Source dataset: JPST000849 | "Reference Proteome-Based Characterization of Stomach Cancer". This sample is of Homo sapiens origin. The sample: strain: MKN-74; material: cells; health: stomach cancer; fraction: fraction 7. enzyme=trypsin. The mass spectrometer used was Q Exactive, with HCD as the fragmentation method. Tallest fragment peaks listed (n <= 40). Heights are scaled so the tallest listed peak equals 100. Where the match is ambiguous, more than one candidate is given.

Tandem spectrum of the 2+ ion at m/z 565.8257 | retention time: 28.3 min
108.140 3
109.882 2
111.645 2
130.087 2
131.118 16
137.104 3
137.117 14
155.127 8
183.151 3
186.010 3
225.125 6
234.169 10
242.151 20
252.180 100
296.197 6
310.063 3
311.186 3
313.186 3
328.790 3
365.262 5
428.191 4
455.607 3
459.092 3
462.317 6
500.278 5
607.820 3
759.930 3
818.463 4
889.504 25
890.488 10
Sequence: LQAQNNPLPK(+8.01)
Estimated probability: 0.99
Modifications: a heavy SILAC label on K10
Monoisotopic mass: 1129.6335 Da
Matched intensity: 73%
Organism: Homo sapiens
Precursor neutral mass: 1129.637 Da
Peak assignments: 137.117 is y1-H2O, 155.127 is y1, 225.125 is b2-NH3, 234.169 is y2-H2O, 242.151 is b2, 252.180 is y2, 313.186 is b3, 365.262 is y3, 428.191 is int. AQNN, 462.317 is y4, 818.463 is y7, 889.504 is y8